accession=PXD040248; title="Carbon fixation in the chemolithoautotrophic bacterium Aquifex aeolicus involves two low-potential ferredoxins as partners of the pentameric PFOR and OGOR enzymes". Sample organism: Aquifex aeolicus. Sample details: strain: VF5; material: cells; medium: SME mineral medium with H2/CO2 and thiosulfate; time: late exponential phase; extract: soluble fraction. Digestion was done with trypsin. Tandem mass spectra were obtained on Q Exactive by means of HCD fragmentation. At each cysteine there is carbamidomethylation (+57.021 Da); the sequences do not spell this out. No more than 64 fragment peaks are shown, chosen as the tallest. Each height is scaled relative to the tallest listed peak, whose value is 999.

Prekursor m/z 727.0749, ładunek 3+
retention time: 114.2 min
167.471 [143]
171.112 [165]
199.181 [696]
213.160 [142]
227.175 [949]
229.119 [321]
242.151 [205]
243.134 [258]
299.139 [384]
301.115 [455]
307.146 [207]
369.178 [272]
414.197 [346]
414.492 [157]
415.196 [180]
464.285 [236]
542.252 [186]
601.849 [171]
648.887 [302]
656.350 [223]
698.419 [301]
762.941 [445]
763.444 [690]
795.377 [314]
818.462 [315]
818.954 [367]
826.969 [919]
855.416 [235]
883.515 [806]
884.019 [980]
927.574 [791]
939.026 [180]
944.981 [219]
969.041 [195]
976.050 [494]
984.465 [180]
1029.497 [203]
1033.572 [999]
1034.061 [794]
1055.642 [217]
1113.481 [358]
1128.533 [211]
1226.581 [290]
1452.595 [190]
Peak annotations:
- y18(2+), 1033.572
- y15(2+) iso1, 884.019
- y14(2+), 826.969
- y15(2+), 883.515
- y8, 927.574
- y13(2+) iso1, 763.444
- y17(2+), 976.050
- int. DGQ, 301.115
- y13(2+), 762.941
- b4, 414.197
- b2, 229.119
- y14-17(2+), 818.462
- y11(2+), 648.887
- y12(2+), 698.419
- y8(2+), 464.285
- y16-17(2+), 939.026
Sequences that fit:
- LDGQLQEVQLQPIREVSVK (highly likely)
Chemical formula: C95H163N27O31
Explained intensity: 51%
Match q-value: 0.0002
Protein's organism: Aquifex aeolicus
Residues the ladder does not order: G3-Q4, Q9-Q11, P12-K19